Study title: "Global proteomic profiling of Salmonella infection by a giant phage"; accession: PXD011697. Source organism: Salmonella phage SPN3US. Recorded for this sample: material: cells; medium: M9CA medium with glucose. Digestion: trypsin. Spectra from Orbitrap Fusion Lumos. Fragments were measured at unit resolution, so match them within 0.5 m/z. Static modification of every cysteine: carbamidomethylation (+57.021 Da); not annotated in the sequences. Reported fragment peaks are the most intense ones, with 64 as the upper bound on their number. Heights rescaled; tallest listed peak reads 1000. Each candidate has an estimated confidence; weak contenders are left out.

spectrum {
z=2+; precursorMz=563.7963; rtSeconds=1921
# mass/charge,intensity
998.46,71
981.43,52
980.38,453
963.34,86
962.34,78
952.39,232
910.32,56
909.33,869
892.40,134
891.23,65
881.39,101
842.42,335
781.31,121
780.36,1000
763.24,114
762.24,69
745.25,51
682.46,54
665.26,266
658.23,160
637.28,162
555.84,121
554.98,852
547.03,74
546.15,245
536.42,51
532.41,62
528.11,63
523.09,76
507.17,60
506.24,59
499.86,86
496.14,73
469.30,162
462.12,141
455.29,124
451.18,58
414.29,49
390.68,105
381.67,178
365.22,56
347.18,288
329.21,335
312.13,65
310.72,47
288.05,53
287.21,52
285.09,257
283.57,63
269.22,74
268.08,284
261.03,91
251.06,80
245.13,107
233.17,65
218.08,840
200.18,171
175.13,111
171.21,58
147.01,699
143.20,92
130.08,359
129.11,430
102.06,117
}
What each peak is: y1 147.01 | y2 218.08 | y3 347.18 | y4 462.12 | y6 658.23 | y7 745.25 | y8 842.42 | y9 998.46 | y9^2 499.86 | b2 285.09 | b4 469.30 | b5^2 283.57 | b6 665.26 | b7 780.36 | b7^2 390.68 | b8 909.33 | b8^2 455.29 | b9 980.38 | y1-H2O 129.11 | b2-NH3 268.08 | b3-NH3 365.22 | b4-H2O 451.18 | b7-H2O 762.24 | b7-NH3 763.24 | b8-NH3 892.40 | b9-H2O 962.34 | b9-NH3 963.34 | a6 637.28 | a8 881.39 | a9 952.39 | prec-H2O^2 554.98 | b7 isotope 781.31 | b8 isotope 910.32
Peptide candidates:
#1 QRPSPVDEAK	0.98
Formula: C47H79N15O17
Calculated mass: 1125.5778 Da
Matched intensity: 74%
Backbone bonds with an ion: 9 of 9
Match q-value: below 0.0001